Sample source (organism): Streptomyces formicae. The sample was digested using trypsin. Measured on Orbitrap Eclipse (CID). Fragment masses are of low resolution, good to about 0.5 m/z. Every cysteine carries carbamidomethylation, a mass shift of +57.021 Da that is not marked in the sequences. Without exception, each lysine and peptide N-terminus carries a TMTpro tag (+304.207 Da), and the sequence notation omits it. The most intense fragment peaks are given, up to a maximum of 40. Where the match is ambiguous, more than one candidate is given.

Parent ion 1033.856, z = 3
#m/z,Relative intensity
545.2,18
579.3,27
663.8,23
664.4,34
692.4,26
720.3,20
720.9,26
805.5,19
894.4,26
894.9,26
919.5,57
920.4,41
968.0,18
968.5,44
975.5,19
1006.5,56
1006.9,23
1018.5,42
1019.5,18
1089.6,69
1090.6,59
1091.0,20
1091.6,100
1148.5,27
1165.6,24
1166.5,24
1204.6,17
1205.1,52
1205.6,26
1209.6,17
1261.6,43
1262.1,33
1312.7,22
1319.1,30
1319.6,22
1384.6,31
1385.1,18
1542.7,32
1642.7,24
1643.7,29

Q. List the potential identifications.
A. HGVFTENPGTLTNDFFVNLLDMGTR
Reliability: 99%

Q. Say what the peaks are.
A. b7^2 = 545.2; y5 = 579.3; y6 = 692.4; y7 = 805.5; b14^2 = 894.9; y8 = 919.5; y8 13C = 920.4; b15^2 = 968.5; b6 = 975.5; y18^2 = 1006.5; y9 = 1018.5; y9 13C = 1019.5; b7 = 1089.6; b7 13C = 1090.6; b17^2 = 1091.0; b18^2 or y10-NH3 = 1148.5; y10 = 1165.6; b19^2 = 1205.1; b20^2 = 1261.6; y11 = 1312.7; b21^2 = 1319.1; b22^2 = 1384.6; y14 = 1642.7; y14 13C = 1643.7

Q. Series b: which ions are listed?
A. b6, b7, b14, b15, b17, b19, b20, b21 and b22.

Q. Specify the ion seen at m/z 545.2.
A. The peak at m/z 545.2 is assigned to b7^2, which represents the first 7 residues (HGVFTEN), charge 2+.